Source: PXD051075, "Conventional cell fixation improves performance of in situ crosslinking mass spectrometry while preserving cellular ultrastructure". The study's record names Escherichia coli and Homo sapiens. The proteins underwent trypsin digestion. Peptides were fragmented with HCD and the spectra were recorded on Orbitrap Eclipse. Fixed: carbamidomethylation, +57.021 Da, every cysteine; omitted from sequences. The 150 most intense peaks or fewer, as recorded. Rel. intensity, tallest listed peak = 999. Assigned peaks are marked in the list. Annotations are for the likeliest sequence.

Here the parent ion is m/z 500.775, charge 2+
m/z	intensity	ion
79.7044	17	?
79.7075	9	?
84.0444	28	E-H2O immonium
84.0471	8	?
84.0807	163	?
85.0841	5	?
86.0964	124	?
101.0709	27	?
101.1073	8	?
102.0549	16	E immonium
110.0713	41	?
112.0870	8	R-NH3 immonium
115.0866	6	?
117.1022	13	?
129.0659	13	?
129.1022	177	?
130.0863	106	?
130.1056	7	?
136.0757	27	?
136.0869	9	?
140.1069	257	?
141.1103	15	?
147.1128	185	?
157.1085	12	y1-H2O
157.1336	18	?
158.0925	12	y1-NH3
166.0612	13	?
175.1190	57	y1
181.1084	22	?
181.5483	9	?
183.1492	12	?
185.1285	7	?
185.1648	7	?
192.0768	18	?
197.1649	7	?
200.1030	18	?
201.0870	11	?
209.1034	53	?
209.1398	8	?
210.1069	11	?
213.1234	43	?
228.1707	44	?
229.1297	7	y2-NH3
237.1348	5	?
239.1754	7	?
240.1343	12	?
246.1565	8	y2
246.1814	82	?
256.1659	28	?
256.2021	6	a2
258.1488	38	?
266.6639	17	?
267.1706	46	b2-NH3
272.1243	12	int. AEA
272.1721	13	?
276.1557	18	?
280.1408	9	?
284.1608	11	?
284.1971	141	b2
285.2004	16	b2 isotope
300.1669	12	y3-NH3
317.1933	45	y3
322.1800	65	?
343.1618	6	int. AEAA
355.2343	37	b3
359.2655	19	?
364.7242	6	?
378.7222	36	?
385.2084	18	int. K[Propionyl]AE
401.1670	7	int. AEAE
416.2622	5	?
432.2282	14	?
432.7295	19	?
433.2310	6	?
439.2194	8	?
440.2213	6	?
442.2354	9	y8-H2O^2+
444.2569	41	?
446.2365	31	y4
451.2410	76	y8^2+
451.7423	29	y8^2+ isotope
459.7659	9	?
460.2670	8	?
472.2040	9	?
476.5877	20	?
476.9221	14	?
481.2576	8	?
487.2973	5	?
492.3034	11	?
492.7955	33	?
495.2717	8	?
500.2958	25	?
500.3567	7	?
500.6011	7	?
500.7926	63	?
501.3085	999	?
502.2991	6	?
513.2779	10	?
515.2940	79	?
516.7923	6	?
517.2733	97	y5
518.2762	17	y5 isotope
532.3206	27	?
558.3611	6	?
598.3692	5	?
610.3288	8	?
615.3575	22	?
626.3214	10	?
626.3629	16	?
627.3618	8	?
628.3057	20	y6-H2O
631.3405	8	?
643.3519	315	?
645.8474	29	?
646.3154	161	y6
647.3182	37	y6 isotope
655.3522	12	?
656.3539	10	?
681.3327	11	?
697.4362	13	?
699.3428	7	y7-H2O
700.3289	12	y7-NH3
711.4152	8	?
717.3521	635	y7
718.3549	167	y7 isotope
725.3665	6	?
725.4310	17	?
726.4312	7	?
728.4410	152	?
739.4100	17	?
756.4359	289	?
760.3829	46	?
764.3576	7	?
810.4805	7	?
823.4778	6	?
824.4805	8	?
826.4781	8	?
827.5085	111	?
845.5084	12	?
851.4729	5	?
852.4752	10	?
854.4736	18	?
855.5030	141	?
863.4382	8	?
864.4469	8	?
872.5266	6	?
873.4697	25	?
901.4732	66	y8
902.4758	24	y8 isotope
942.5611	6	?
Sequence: VK[Propionyl]AEAEAAR
Match confidence: fairly high
Chemical formula: C42H73N13O15; Calculated monoisotopic mass: 999.5349 Da; Cleavages seen: 8 of 8; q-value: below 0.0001; Taxon: Homo sapiens